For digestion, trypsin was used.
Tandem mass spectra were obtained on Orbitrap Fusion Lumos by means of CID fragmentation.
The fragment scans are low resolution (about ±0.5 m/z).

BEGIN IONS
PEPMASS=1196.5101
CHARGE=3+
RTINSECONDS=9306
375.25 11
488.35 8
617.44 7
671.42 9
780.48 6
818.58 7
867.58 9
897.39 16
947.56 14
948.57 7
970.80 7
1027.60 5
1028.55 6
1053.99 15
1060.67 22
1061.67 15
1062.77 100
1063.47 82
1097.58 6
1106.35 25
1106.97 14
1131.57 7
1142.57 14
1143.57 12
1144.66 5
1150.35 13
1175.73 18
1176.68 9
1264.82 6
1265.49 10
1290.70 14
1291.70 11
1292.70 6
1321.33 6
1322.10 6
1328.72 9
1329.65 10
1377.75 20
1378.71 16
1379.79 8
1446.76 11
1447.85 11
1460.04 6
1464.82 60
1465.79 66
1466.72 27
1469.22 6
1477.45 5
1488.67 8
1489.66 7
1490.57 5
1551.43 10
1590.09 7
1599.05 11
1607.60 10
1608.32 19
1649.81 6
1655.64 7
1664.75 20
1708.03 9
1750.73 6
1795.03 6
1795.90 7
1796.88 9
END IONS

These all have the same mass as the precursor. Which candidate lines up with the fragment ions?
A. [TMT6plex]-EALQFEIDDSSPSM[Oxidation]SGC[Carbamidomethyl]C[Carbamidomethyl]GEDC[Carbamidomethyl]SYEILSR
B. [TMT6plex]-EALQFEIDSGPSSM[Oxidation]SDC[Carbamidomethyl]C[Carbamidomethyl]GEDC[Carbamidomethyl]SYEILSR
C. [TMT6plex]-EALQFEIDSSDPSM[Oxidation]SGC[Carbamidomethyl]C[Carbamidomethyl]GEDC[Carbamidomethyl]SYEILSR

A. Series b and y, matched ions: 23 for A, 16 for B and 20 for C.

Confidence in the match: 99%
Assignments: 375.25: y(3), 488.35: y(4), 617.44: y(5), 671.42: b(4), 780.48: y(6), 818.58: b(5), 867.58: y(7), 947.56: b(6), 948.57: b(6) 13C, 1027.60: y(8), 1060.67: b(7), 1061.67: b(7) 13C, 1062.77: y(18) 2+, 1106.35: y(19) 2+, 1142.57: y(9), 1143.57: y(9) 13C, 1175.73: b(8), 1176.68: b(8) 13C, 1264.82: y(22) 2+, 1290.70: b(9), 1291.70: b(9) 13C, 1321.33: y(23) 2+, 1328.72: y(11), 1377.75: b(10), 1378.71: b(10) 13C, 1446.76: b(11)-H2O, 1447.85: b(11)-H2O 13C, 1464.82: b(11), 1465.79: b(11) 13C, 1488.67: y(12), 1489.66: y(12) 13C, 1607.60: b(26) 2+, 1795.90: b(14), 1796.88: b(14) 13C